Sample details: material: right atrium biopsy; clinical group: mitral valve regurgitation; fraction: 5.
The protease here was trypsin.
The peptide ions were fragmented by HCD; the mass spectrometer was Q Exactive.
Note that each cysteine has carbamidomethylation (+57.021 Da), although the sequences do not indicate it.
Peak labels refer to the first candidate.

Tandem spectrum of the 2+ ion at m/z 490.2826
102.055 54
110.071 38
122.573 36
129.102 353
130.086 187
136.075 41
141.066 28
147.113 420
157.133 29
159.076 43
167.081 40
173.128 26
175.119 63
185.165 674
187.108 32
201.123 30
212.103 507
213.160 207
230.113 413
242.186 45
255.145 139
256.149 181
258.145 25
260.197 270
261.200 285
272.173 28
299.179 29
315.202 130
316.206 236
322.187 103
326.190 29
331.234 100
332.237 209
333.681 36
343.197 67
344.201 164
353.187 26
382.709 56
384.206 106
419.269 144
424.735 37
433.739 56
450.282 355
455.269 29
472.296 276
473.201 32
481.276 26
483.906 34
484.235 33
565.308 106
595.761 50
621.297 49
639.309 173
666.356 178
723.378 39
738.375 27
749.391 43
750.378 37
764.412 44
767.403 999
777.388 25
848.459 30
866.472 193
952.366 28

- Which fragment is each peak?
  y1 at 147.113; y3 at 450.282; y4 at 565.308; y5 at 666.356; y5²⁺ at 333.681; y6 at 767.403; y6²⁺ at 384.206; y7 at 866.472; y7²⁺ at 433.739; b2 at 213.160; y1-H2O at 129.102; y1-NH3 at 130.086; y6-H2O at 749.391; y6-NH3 at 750.378; y7-H2O at 848.459; y7-H2O²⁺ at 424.735; a2 at 185.165; precursor-H2O²⁺ at 481.276; internal VT-CO at 173.128; internal VT at 201.123

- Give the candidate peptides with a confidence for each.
  IVTTDFRK (very high, 99%)